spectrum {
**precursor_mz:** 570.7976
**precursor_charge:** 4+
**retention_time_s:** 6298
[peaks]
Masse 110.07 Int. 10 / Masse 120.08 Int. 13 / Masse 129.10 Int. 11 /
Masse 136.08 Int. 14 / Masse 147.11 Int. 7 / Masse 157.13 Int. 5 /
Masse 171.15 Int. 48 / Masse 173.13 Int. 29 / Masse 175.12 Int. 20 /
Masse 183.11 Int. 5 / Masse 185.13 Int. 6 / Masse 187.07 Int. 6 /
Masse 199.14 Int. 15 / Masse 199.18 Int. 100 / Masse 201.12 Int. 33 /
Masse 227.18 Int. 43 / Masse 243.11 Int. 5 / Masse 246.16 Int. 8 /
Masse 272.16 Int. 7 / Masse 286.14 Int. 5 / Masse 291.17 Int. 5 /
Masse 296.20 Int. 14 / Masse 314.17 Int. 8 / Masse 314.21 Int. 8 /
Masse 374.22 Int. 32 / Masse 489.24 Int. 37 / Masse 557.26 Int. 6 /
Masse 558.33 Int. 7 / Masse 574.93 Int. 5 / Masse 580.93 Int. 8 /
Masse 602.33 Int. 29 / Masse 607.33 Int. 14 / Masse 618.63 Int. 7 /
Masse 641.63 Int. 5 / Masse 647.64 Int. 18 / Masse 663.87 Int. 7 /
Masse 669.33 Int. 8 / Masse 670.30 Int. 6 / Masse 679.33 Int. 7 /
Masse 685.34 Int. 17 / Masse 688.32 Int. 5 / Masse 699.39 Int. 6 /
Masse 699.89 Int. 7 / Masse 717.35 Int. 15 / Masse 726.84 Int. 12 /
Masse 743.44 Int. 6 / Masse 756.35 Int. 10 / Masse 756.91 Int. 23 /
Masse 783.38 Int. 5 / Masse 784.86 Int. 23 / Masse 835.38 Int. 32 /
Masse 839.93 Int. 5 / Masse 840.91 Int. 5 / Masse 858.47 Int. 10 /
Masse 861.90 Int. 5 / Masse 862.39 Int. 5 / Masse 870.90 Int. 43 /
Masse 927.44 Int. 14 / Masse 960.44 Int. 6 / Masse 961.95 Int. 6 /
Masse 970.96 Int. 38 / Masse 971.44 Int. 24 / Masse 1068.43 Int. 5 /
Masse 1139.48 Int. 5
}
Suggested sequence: ILISLATGHREEGGEN[Deamidated]LDQAR
Confidence in the match: 99%
Monoisotopic mass: 2279.1506 Da
Explained intensity: 68%
Cleavages seen: 14 of 20
Protein's organism: Homo sapiens
Order not fixed by the main ion series: H9-E12, G13-E15
Identified fragments: 110.07 = imm. H, 157.13 = int LA-CO, 173.13 = int IS-CO, 175.12 = y1+, 183.11 = int IS-H2O, 185.13 = int LA, 187.07 = int EG, 199.18 = a2+, 201.12 = int IS, 227.18 = b2+, 246.16 = y2+, 272.16 = int SLA, 296.20 = int LIS-H2O, 314.21 = int LIS, 374.22 = y3+, 489.24 = y4+, 557.26 = y15+++, 580.93 = y16+++, 602.33 = y5+, 618.63 = y17+++, 647.64 = y18+++, 685.34 = y19+++, 717.35 = y6+, 756.35 = y13++, 784.86 = y14++, 835.38 = y15++, 839.93 = b16++, 861.90 = y16-H2O++, 862.39 = y16-NH3++, 870.90 = y16++, 927.44 = y17++, 960.44 = y9+, 961.95 = y18-H2O++, 970.96 = y18++

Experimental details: The specimen is from Homo sapiens. Enzymatic digestion was performed using trypsin. Note that fragmentation was by HCD.